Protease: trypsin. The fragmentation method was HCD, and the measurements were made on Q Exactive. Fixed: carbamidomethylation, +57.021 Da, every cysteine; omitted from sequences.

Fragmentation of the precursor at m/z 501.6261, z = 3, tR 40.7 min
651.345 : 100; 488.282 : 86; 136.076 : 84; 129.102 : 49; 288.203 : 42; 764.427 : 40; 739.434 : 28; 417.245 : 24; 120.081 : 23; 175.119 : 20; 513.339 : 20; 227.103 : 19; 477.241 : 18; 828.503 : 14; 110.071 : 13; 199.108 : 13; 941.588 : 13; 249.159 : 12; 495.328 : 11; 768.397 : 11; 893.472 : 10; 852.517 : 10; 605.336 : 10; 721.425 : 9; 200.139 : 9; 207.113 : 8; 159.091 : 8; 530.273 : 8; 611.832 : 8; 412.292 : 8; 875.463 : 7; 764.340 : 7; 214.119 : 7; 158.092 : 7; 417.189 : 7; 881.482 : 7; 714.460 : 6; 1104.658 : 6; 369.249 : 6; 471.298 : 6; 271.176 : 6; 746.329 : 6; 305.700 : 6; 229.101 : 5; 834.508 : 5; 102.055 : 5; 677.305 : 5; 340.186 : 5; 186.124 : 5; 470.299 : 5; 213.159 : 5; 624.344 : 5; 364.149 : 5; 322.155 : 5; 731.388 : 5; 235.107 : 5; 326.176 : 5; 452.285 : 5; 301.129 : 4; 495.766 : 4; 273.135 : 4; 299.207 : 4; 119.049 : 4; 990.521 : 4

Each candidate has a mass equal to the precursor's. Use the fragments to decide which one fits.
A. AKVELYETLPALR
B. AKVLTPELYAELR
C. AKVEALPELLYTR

B, i.e. AKVLTPELYAELR. Totals of matched b and y ions: 5 for A, 17 for B and 3 for C.

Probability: 0.98
Fragment assignments:
imm. E 102.055
imm. Y 136.076
y1-NH3 158.092
y1 175.119
int TP 199.108
b2 200.139
int YA-CO 207.113
int VL 213.159
int PE 227.103
int YA 235.107
y2-NH3 271.176
y2 288.203
b3 299.207
b6++ 305.700
y5++ 326.176
int PEL 340.186
int YAE 364.149
b4 412.292
y3 417.245
y4 488.282
b5-H2O 495.328
y8++ 495.766
b5 513.339
y5 651.345
b7-H2O 721.425
b7 739.434
y6 764.427
b8-H2O 834.508
b8 852.517
y7-H2O 875.463
y7 893.472
y8 990.521